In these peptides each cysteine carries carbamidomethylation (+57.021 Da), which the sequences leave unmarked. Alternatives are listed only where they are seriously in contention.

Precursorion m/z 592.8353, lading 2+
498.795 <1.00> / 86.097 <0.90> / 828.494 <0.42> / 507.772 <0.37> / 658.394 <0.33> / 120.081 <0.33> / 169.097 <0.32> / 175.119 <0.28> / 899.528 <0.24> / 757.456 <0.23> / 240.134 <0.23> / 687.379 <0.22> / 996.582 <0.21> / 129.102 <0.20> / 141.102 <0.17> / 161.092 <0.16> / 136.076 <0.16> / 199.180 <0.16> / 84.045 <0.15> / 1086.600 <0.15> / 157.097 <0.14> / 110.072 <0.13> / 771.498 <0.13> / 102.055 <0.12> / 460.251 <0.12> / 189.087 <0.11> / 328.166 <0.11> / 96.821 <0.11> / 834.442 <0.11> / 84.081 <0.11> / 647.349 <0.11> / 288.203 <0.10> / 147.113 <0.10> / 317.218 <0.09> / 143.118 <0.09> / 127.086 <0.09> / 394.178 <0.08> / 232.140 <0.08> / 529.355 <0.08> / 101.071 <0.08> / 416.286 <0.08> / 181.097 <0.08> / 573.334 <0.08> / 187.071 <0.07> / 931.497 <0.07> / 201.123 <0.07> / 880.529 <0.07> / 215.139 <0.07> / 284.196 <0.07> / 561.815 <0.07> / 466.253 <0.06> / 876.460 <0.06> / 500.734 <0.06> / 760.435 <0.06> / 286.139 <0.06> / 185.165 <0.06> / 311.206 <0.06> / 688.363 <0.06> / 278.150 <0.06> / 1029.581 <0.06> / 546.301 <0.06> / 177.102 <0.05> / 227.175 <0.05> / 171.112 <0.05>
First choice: TSPAAVEQLLR
Posterior probability: 0.99
Modified residues: none | Calculated mass: 1183.6561 Da | Error: -0.0 ppm | Matched intensity: 56% | Bond coverage: 7 of 10 | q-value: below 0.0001 | Order taken from the database: T1-S2, E7-L9
Annotation: 175.119 y1 | 288.203 y2 | 658.394 y5 | 757.456 y6 | 828.494 y7 | 899.528 y8 | 996.582 y9 | 498.795 y9(2+) | 189.087 b2 | 286.139 b3 | 161.092 a2 | 141.102 PA-CO internal | 143.118 AV-CO internal | 169.097 PA internal | 171.112 AV internal | 199.180 LL-CO internal | 227.175 LL internal | 240.134 PAA internal | 84.045 Imm-E-H2O | 86.097 Imm-L/I | 101.071 Imm-Q | 102.055 Imm-E

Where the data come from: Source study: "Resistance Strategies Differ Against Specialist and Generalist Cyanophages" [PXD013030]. Experimental condition: organism: Synechococcus; treatment: uninfected. Proteins were proteolysed with trypsin. The peptide ions were fragmented by HCD; the mass spectrometer was Q Exactive.